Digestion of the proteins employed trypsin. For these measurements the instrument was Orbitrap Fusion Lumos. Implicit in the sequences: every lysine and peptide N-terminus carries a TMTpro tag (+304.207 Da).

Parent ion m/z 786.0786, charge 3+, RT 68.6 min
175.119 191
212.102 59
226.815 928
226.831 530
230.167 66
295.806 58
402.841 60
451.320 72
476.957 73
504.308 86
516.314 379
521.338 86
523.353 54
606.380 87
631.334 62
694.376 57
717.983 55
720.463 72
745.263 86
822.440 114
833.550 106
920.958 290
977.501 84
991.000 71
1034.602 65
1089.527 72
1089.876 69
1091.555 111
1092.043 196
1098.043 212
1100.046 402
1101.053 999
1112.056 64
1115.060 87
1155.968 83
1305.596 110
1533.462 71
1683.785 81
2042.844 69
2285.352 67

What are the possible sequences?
{"AGAW[Trp->Kynurenin]QVINYREEDLVER": "90%"}

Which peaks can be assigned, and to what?
175.119 y1 | 504.308 b3 | 516.314 y4 | 631.334 y5 | 694.376 b4 | 822.440 b5 | 920.958 b13^2 | 977.501 b14^2 | 991.000 y16^2 | 1034.602 b7 | 1091.555 b16^2 | 1305.596 y10-NH3

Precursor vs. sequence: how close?
The theoretical value, m/z 786.0787, yields a relative error of -0.2 ppm.

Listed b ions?
b3, b4, b5, b7, b13, b14 and b16.

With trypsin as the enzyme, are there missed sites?
1 missed, following R10.